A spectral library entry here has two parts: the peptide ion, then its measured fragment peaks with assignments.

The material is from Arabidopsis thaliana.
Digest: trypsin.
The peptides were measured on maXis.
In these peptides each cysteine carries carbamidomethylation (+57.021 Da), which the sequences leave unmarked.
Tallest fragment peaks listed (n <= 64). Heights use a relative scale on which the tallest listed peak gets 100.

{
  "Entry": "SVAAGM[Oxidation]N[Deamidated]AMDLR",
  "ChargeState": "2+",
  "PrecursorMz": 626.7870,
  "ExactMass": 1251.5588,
  "mz": [215.138, 227.106, 258.144, 269.119, 288.203, 304.163, 315.174, 326.157, 339.127, 359.163, 359.193, 361.182, 368.183, 381.155, 395.184, 412.218, 418.202, 444.220, 445.208, 455.213, 462.230, 477.236, 497.271, 519.663, 528.668, 534.273, 537.675, 549.274, 566.185, 587.292, 601.316, 605.306, 612.691, 621.701, 641.141, 650.349, 657.284, 670.136, 674.320, 685.418, 686.174, 702.309, 720.335, 731.371, 737.184, 753.179, 770.265, 781.171, 799.179, 803.379, 815.408, 831.427, 836.213, 841.384, 854.222, 860.396, 861.394, 867.380, 900.233, 924.391, 929.475, 931.428, 995.427, 1066.468],
  "intensity": [6, 6, 12, 6, 27, 6, 7, 6, 6, 6, 15, 55, 10, 6, 6, 6, 5, 12, 5, 7, 100, 10, 6, 6, 9, 8, 17, 6, 13, 8, 9, 36, 18, 20, 12, 6, 6, 13, 7, 6, 6, 7, 43, 6, 11, 13, 6, 22, 14, 7, 6, 7, 5, 6, 7, 8, 14, 8, 7, 12, 8, 11, 9, 13],
  "assignment": ["", "", "b3", "", "y2", "", "", "", "", "", "", "", "", "", "", "", "", "", "", "", "", "", "", "", "", "y4", "", "", "", "y5-H2O", "", "y5", "", "", "", "", "", "", "", "", "", "", "y6", "", "", "", "", "", "", "", "", "", "", "", "", "y8-CH4SO", "", "y7", "", "y8", "", "y9-CH4SO", "y9", "y10"]
}
Reliability: near certain, 99%

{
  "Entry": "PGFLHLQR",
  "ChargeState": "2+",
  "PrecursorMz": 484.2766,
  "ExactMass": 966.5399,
  "mz": [216.137, 223.153, 227.135, 232.138, 244.128, 251.098, 251.151, 253.090, 253.118, 259.091, 267.170, 278.109, 282.145, 289.211, 302.134, 302.150, 303.176, 313.122, 323.148, 333.123, 355.162, 360.163, 363.171, 364.239, 368.206, 369.697, 372.172, 375.238, 380.219, 384.242, 399.229, 411.203, 416.264, 427.250, 433.197, 448.257, 455.168, 468.238, 473.245, 482.287, 486.299, 486.337, 500.212, 525.315, 530.332, 547.312, 553.294, 553.317, 558.286, 562.218, 570.333, 615.343, 642.372, 655.262, 661.253, 661.376, 678.233, 759.442, 759.452, 813.476, 870.493],
  "intensity": [26, 56, 27, 23, 24, 54, 74, 23, 22, 68, 27, 27, 23, 41, 23, 77, 21, 43, 31, 30, 23, 32, 24, 42, 44, 26, 27, 22, 66, 30, 31, 40, 100, 69, 44, 60, 23, 19, 25, 52, 48, 43, 36, 23, 54, 49, 30, 98, 26, 19, 26, 48, 40, 23, 30, 65, 31, 88, 38, 13, 89],
  "assignment": ["", "", "", "", "", "", "", "", "", "", "", "", "", "", "", "b3", "y2", "", "", "", "", "", "", "", "", "", "", "", "", "", "y3-NH3", "", "y3", "", "", "", "", "", "", "", "", "", "", "", "", "", "", "y4", "", "", "", "", "", "", "", "", "", "", "", "y6", "y7"]
}
Reliability: near certain, 99%